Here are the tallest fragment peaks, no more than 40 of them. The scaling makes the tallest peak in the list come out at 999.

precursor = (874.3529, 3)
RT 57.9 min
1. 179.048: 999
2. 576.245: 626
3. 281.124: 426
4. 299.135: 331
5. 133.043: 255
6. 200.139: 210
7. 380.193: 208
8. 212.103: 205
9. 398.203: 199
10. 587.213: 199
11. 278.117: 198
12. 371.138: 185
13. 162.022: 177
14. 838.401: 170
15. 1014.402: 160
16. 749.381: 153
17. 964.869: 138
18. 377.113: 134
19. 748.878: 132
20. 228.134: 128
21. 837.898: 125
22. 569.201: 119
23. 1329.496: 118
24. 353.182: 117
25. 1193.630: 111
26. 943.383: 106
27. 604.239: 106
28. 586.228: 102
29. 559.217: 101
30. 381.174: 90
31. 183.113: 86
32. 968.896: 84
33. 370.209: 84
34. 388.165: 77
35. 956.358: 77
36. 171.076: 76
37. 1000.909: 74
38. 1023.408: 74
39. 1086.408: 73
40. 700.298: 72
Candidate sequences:
- QVC(cam)TDINEC(cam)ETGQHNC(cam)VPNSVC(cam) (fairly high, 90%)
Elemental formula: C101H161N33O41S4 | Calculated mass: 2620.0411 Da | Precursor error: -1.6 ppm | Share of listed intensity explained: 71% | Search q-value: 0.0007 | Source protein: Cartilage oligomeric matrix protein (COMP, P49747) | Residues: 176-197 | Taxon: Homo sapiens | Observed mass: 2620.037 Da | Cleavage: one end was not made by the enzyme | Order not fixed by the main ion series: Q1-V2, T4-D5, I6-V17, P18-S20
Fragment ions: 133.043 immonium C(cam); 179.048 y1; 200.139 a2; 212.103 internal PN; 228.134 b2; 278.117 y2; 281.124 internal PNS-H2O; 299.135 internal PNS; 371.138 b3-NH3; 377.113 internal C(cam)TD; 388.165 b3; 398.203 internal VPNS; 559.217 y5-NH3; 576.245 y5; 586.228 b5-H2O; 587.213 b5-NH3; 604.239 b5; 700.298 b6-NH3; 943.383 b8-NH3; 964.869 b16-H2O++; 1014.402 b17-H2O++; 1023.408 b17++

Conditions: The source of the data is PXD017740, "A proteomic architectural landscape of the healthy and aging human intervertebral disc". The sample was taken from Homo sapiens. Sample details: material: intervertebral disc; extract: 4M guanidine hydrochloride extract, tryptic peptides; fraction: high pH reversed-phase fraction 2. Peptides were produced with trypsin as the protease. Note that the data were acquired on Orbitrap Fusion Lumos with HCD fragmentation.